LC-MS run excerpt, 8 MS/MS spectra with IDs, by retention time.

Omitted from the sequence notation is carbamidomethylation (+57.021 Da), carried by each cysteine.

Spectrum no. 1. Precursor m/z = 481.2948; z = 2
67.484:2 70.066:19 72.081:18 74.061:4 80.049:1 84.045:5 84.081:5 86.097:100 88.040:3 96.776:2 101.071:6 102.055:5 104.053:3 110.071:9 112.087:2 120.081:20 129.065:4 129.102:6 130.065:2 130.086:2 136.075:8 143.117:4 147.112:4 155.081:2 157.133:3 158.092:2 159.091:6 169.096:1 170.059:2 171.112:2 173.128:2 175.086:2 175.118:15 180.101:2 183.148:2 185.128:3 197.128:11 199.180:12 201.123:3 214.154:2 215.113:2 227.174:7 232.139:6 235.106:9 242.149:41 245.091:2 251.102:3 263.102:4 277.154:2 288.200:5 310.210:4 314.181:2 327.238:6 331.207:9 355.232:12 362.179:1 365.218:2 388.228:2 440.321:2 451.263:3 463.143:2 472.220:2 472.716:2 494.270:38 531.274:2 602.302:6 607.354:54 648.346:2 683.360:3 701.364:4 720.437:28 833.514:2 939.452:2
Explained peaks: {"175.118": "y1 +R", "232.139": "y2 +G", "331.207": "y3 +V", "494.270": "y4 +Y", "607.354": "y5 +L", "720.437": "y6 +L", "833.514": "y7 +L", "129.065": "b2 +GA", "242.149": "b3 +L", "355.232": "b4 +L", "158.092": "y1-NH3", "215.113": "y2-NH3", "314.181": "y3-NH3", "101.071": "a2", "214.154": "a3", "327.238": "a4", "157.133": "int. AL-CO", "185.128": "int. AL", "199.180": "int. LL-CO", "227.174": "int. LL", "277.154": "int. LY", "72.081": "imm(V)", "86.097": "imm(L/I)", "112.087": "imm(R-NH3)", "136.075": "imm(Y)"}
Candidate: GALLLYVGR
Confidence: firm
Modifications: none
Mass error: -0.6 ppm
Neutral mass: 960.575 Da

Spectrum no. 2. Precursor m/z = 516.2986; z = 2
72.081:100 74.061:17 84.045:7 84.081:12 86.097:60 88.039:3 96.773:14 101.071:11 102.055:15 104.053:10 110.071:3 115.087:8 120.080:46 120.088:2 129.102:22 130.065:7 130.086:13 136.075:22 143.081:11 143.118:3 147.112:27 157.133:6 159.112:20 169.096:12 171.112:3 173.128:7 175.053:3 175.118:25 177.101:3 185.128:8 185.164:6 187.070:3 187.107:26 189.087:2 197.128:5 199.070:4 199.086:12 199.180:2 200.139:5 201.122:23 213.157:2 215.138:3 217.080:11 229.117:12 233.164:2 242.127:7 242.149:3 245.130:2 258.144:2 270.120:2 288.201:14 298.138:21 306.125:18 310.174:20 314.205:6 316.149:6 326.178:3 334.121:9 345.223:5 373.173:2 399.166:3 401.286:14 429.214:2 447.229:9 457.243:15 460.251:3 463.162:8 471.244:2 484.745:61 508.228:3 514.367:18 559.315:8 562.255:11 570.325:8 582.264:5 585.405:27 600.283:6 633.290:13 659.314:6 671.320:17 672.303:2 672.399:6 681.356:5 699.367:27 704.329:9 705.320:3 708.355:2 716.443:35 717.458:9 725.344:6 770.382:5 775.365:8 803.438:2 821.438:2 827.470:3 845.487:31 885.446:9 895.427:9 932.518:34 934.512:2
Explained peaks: {"175.118": "y1 +R", "288.201": "y2 +L", "401.286": "y3 +L", "514.367": "y4 +L", "585.405": "y5 +A", "716.443": "y6 +M", "845.487": "y7 +E", "932.518": "y8 +S", "187.107": "b2 +VS", "316.149": "b3 +E", "827.470": "y7-H2O", "169.096": "b2-H2O", "298.138": "b3-H2O", "159.112": "a2", "72.081": "imm(V)", "84.045": "imm(E-H2O)", "86.097": "imm(L/I)", "102.055": "imm(E)", "104.053": "imm(M)"}
Candidate: VSEMALLLR
Confidence: firm
Modifications: none
Mass error: -1.8 ppm
Neutral mass: 1030.583 Da
Probably co-isolated: M[+15.9949]WEIFYK (2+, m/z 516.74): y1 147.112, y2 310.174, b2 334.121, y3 457.243, b3 463.162, y4 570.325, y5 699.367, y6 885.446

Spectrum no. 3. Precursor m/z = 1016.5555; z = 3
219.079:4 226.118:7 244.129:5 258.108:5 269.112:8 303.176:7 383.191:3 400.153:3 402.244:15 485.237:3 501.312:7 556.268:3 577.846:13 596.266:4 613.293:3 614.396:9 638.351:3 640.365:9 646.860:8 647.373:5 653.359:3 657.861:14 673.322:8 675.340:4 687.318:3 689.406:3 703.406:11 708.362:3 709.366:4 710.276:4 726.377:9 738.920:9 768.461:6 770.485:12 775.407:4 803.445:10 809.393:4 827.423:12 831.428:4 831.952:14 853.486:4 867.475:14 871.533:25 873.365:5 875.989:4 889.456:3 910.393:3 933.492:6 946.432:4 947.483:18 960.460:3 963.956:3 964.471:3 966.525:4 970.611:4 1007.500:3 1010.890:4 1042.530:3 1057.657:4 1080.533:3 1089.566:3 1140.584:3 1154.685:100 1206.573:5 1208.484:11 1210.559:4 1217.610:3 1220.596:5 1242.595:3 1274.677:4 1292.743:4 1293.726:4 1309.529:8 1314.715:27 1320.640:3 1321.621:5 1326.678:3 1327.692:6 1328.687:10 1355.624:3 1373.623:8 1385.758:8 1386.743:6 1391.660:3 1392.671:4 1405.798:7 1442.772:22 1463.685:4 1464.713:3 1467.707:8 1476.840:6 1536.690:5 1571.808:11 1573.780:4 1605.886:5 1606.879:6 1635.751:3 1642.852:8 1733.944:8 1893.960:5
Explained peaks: {"303.176": "y2 +QR", "402.244": "y3 +V", "501.312": "y4 +V", "614.396": "y5 +L", "770.485": "y7 +GV", "871.533": "y8 +T", "970.611": "y9 +V", "1154.685": "y11 +PS", "577.846": "y11 2+", "1314.715": "y12 +C", "657.861": "y12 2+", "1385.758": "y13 +A", "1442.772": "y14 +G", "1571.808": "y15 +E", "1642.852": "y16 +A", "1140.584": "y23 2+", "244.129": "b2 +DK", "640.365": "b6", "768.461": "b7 +K", "646.860": "b13 2+", "1405.798": "b14 +L", "703.406": "b14 2+", "1476.840": "b15 +A", "738.920": "b15 2+", "1605.886": "b16 +E", "803.445": "b16 2+", "831.952": "b17 2+ +G", "1733.944": "b18 +A", "867.475": "b18 2+", "1893.960": "b19 +C", "947.483": "b19 2+", "226.118": "b2-H2O", "638.351": "b13-NH3 2+", "1010.890": "precursor-NH3 3+", "258.108": "int. DAA", "383.191": "int. PAVD", "1606.879": "b16 M+1"}
Candidate: DKPVSLKPAVDAALAEGACPSVTGVLVVQR
Confidence: firm
Modifications: only the fixed ones
Mass error: -1.3 ppm
Neutral mass: 3046.645 Da

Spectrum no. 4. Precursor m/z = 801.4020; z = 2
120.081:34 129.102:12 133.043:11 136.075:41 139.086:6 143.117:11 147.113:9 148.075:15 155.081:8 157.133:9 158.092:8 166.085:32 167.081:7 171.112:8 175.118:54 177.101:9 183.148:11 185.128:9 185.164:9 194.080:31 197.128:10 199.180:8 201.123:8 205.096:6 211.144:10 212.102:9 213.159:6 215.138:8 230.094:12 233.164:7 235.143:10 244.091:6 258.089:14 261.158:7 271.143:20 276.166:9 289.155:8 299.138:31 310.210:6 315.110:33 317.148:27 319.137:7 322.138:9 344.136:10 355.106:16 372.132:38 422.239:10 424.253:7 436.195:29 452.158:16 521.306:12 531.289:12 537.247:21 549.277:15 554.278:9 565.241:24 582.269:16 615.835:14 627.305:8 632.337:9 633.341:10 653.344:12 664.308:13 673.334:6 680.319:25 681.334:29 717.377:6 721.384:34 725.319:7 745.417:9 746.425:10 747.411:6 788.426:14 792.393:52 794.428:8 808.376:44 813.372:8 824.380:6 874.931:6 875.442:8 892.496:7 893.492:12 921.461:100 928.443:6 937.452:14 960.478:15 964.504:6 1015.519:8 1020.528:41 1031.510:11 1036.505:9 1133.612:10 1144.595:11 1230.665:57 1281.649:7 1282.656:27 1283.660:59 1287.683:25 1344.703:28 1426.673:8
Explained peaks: {"175.118": "y1 +R", "276.166": "y2 +T", "436.195": "y3 +C", "549.277": "y4 +I", "680.319": "y5 +M", "808.376": "y6 +Q", "921.461": "y7 +L", "1020.528": "y8 +V", "1133.612": "y9 +L", "1230.665": "y10 +P", "615.835": "y10 2+", "1287.683": "y11 +G", "1344.703": "y12 +G", "721.384": "y13 2+ +P", "258.089": "b2 +CP", "315.110": "b3 +G", "372.132": "b4 +G", "582.269": "b6 +PL", "681.334": "b7 +V", "158.092": "y1-NH3", "133.043": "a1", "230.094": "a2", "344.136": "a4", "653.344": "a7", "792.393": "precursor-H2O 2+", "155.081": "int. PG", "183.148": "int. PL-CO", "185.164": "int. LV-CO", "211.144": "int. PL", "212.102": "int. PGG", "213.159": "int. LV", "310.210": "int. PLV", "422.239": "int. PGGPL", "521.306": "int. PGGPLV"}
Candidate: CPGGPLVLQMICTR
Confidence: firm
Modifications: only the fixed ones
Mass error: +0.4 ppm
Neutral mass: 1600.789 Da

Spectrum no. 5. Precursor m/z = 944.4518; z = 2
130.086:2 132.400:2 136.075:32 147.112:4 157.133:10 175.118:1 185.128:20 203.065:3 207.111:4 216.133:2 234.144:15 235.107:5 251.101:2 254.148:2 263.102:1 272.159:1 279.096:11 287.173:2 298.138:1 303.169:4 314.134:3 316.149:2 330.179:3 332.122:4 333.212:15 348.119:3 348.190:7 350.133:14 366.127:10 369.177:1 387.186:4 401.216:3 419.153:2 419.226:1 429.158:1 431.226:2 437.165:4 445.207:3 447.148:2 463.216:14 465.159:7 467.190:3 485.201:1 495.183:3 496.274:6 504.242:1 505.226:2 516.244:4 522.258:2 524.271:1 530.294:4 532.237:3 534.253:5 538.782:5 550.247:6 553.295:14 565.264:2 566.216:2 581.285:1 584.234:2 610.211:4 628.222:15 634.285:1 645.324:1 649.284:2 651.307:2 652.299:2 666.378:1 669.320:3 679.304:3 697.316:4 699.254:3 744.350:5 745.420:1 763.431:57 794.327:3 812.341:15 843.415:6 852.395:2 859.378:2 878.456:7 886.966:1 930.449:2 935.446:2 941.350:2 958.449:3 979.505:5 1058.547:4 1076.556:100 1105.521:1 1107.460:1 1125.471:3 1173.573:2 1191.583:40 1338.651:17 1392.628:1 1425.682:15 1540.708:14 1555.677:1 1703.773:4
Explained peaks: {"147.112": "y1 +K", "234.144": "y2 +S", "333.212": "y3 +V", "496.274": "y4 +Y", "553.295": "y5 +G", "666.378": "y6 +L", "763.431": "y7 +P", "878.456": "y8 +D", "979.505": "y9 +T", "1076.556": "y10 +P", "538.782": "y10 2+", "1191.583": "y11 +D", "1338.651": "y12 +F", "1425.682": "y13 +S", "1540.708": "y14 +D", "1703.773": "y15 +Y", "852.395": "y15 2+", "185.128": "b2 +LA", "348.190": "b3 +Y", "463.216": "b4 +D", "550.247": "b5 +S", "697.316": "b6 +F", "812.341": "b7 +D", "1125.471": "b10 +PTD", "1392.628": "b13 +PLG", "1555.677": "b14 +Y", "130.086": "y1-NH3", "216.133": "y2-H2O", "745.420": "y7-H2O", "1058.547": "y10-H2O", "1173.573": "y11-H2O", "330.179": "b3-H2O", "445.207": "b4-H2O", "532.237": "b5-H2O", "679.304": "b6-H2O", "794.327": "b7-H2O", "1107.460": "b10-H2O", "157.133": "a2", "669.320": "a6", "935.446": "precursor-H2O 2+", "203.065": "int. DS", "207.111": "int. AY-CO", "235.107": "int. AY", "251.101": "int. YD-CO", "263.102": "int. FD", "279.096": "int. YD", "314.134": "int. DPT", "348.119": "int. YDS-H2O", "350.133": "int. AYD", "366.127": "int. YDS", "429.158": "int. DPTD", "431.226": "int. PLGY", "437.165": "int. AYDS", "465.159": "int. DSFD", "524.271": "int. PTDPL", "530.294": "int. PLGYV", "136.075": "imm(Y)"}
Candidate: LAYDSFDPTDPLGYVSK
Confidence: firm
Modifications: none
Mass error: -2.5 ppm
Neutral mass: 1886.889 Da

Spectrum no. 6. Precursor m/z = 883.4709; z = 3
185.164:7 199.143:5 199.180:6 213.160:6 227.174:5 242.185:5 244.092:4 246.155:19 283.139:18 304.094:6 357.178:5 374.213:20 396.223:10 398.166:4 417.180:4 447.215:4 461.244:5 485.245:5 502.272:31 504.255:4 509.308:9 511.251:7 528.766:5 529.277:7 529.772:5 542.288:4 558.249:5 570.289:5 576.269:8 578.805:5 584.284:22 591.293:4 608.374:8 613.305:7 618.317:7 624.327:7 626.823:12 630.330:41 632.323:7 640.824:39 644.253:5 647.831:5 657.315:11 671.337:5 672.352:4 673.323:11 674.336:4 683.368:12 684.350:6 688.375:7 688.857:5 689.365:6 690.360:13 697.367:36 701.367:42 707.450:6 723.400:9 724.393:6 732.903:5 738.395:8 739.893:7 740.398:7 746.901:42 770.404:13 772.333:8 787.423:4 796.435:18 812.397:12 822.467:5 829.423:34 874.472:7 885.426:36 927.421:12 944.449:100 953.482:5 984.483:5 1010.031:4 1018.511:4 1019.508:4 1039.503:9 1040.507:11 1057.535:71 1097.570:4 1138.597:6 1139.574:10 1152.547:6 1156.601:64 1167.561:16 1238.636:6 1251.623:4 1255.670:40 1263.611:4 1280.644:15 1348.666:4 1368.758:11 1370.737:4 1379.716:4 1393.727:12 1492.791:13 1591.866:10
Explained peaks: {"246.155": "y2 +AR", "374.213": "y3 +Q", "502.272": "y4 +Q", "630.330": "y5 +Q", "701.367": "y6 +A", "829.423": "y7 +Q", "944.449": "y8 +D", "1057.535": "y9 +L", "529.277": "y9 2+", "1156.601": "y10 +V", "578.805": "y10 2+", "1255.670": "y11 +V", "1368.758": "y12 +L", "242.185": "b2 +IK", "542.288": "b5 +QGD", "671.337": "b6 +E", "770.404": "b7 +V", "885.426": "b8 +D", "1039.503": "b10 +PG", "1167.561": "b11 +Q", "584.284": "b11 2+", "1280.644": "b12 +L", "640.824": "b12 2+", "1393.727": "b13 +L", "697.367": "b13 2+", "1492.791": "b14 +V", "746.901": "b14 2+", "1591.866": "b15 +V", "796.435": "b15 2+", "1010.031": "b19 2+", "485.245": "y4-NH3", "613.305": "y5-NH3", "812.397": "y7-NH3", "927.421": "y8-NH3", "1040.507": "y9-NH3", "1138.597": "y10-H2O", "1139.574": "y10-NH3", "570.289": "y10-NH3 2+", "1238.636": "y11-NH3", "732.903": "y13-NH3 2+", "511.251": "b10-H2O 2+", "1263.611": "b12-NH3", "688.857": "b13-NH3 2+", "738.395": "b14-NH3 2+", "787.423": "b15-H2O 2+", "185.164": "int. LV-CO", "199.143": "int. VV", "199.180": "int. LL-CO", "213.160": "int. LV", "227.174": "int. LL", "244.092": "int. DQ", "283.139": "int. PGQ", "357.178": "int. LDQ", "396.223": "int. PGQL", "398.166": "int. DPGQ", "509.308": "int. PGQLL", "608.374": "int. PGQLLV"}
Candidate: IKQGDEVDPGQLLVVLDQAQQQAR
Confidence: firm
Modifications: none
Mass error: -0.8 ppm
Neutral mass: 2647.391 Da

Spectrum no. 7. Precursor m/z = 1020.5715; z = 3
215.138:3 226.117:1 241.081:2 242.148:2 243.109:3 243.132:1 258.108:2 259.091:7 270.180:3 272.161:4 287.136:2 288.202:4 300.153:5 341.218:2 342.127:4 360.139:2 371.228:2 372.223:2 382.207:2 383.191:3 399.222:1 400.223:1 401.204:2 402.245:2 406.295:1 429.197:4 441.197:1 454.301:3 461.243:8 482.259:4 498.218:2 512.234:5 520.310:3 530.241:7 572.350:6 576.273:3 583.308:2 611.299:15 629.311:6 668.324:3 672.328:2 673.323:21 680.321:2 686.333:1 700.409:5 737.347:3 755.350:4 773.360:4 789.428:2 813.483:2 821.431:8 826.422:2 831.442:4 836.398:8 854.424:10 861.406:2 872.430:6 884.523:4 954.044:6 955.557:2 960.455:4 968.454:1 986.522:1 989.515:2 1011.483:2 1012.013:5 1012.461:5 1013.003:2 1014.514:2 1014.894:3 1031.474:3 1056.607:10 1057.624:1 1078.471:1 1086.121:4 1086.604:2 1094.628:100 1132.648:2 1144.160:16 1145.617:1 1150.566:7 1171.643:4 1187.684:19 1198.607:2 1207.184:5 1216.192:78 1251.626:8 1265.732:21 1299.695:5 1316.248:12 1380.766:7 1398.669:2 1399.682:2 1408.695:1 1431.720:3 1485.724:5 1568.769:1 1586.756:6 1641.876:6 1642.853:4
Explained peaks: {"402.245": "y3 +VQR", "572.350": "y5 +GL", "700.409": "y6 +Q", "813.483": "y7 +L", "884.523": "y8 +A", "955.557": "y9 +A", "1056.607": "y10 +T", "1171.643": "y11 +D", "1299.695": "y12 +Q", "954.044": "y17 2+", "1094.628": "y20 2+ +PAL", "1144.160": "y21 2+ +V", "1187.684": "y22 2+ +S", "1216.192": "y23 2+ +G", "1265.732": "y24 2+ +V", "1316.248": "y25 2+ +T", "1380.766": "y26 2+ +E", "300.153": "b3 +GLE", "429.197": "b4 +E", "530.241": "b5 +T", "629.311": "b6 +V", "686.333": "b7 +G", "773.360": "b8 +S", "872.430": "b9 +V", "1086.121": "y20-NH3 2+", "1207.184": "y23-H2O 2+", "512.234": "b5-H2O", "611.299": "b6-H2O", "668.324": "b7-H2O", "755.350": "b8-H2O", "854.424": "b9-H2O", "272.161": "a3", "401.204": "a4", "1014.894": "precursor-NH3 3+", "215.138": "int. LE-CO", "226.117": "int. PQ", "241.081": "int. EE-H2O", "242.148": "int. QL", "243.132": "int. LE", "259.091": "int. EE", "270.180": "int. GLV", "341.218": "int. LVQ", "342.127": "int. EET-H2O", "360.139": "int. EET"}
Candidate: GLEETVGSVPALRPQLIQDTAALQGLVQR
Confidence: good
Modifications: none
Mass error: +5.0 ppm
Neutral mass: 3058.693 Da

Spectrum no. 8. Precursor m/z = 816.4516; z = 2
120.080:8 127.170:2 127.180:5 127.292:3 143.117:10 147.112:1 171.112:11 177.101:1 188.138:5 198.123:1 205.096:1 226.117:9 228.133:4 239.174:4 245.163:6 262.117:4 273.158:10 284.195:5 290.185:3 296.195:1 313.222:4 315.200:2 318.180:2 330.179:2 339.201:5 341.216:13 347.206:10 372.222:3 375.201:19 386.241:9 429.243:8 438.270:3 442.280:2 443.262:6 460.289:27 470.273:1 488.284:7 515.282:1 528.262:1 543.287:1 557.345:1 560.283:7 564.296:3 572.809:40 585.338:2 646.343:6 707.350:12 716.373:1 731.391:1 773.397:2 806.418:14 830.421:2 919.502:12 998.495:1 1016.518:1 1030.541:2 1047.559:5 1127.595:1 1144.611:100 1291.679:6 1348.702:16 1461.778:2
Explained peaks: {"147.112": "y1 +K", "315.200": "y3 +PA", "372.222": "y4 +G", "429.243": "y5 +G", "560.283": "y6 +M", "707.350": "y7 +F", "806.418": "y8 +V", "919.502": "y9 +I", "1047.559": "y10 +Q", "1144.611": "y11 +P", "572.809": "y11 2+", "1291.679": "y12 +F", "646.343": "y12 2+", "1348.702": "y13 +G", "1461.778": "y14 +L", "731.391": "y14 2+", "171.112": "b2 +GI", "284.195": "b3 +L", "341.216": "b4 +G", "488.284": "b5 +F", "585.338": "b6 +P", "1030.541": "y10-NH3", "1127.595": "y11-NH3", "564.296": "y11-NH3 2+", "470.273": "b5-H2O", "143.117": "a2", "313.222": "a4", "460.289": "a5", "557.345": "a6", "177.101": "int. GF-CO", "198.123": "int. PQ-CO", "205.096": "int. GF", "226.117": "int. PQ", "318.180": "int. LGF", "339.201": "int. PQI", "438.270": "int. PQIV", "716.373": "int. PQIVFM", "120.080": "imm(F)"}
Candidate: GILGFPQIVFMGGPAK
Confidence: firm
Modifications: none
Mass error: -1.1 ppm
Neutral mass: 1630.889 Da

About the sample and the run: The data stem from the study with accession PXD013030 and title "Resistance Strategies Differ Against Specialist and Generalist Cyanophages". Sample details: organism: Synechococcus; treatment: cyanophage infection. The digest was prepared with trypsin. The fragmentation method was HCD, and the measurements were made on Q Exactive.